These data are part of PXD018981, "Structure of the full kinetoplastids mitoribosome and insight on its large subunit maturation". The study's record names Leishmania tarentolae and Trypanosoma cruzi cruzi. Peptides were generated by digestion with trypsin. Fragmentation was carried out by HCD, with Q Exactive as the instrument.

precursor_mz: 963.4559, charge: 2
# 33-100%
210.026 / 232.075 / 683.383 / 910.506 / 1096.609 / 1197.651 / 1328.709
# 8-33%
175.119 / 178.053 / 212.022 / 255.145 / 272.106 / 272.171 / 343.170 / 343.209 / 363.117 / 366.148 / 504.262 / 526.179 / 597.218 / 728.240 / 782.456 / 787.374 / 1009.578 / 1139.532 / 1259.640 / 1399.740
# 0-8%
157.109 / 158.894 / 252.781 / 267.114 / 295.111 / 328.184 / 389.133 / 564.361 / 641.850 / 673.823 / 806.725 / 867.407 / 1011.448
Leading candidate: RGEC[+57.0215]TFFLQPGETMPR
ID confidence: 90%
Molecular formula: C83H128N24O25S2
Calculated mass: 1924.8924 Da
Precursor error: +2.5 ppm
Matched intensity: 15%
Backbone bonds with an ion: 5 of 15
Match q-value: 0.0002
Organism: Leishmania tarentolae
Precursor neutral mass: 1924.897 Da
Fragment assignments: {"175.12": "y1", "272.17": "y2", "504.26": "y4", "787.37": "y7", "343.17": "b3", "1139.53": "b9", "157.11": "y1-H2O", "255.15": "y2-NH3"}
Probably mixed in: AC[+57.0215]MYAMTSVQVPATAAPR [z=2] - b2 232.08, y3 343.21, b3 363.12, b4 526.18, b5 597.22, y7 683.38, y8 782.46, y9 910.51, y10 1009.58, y11 1096.61, y12 1197.65, y14 1399.74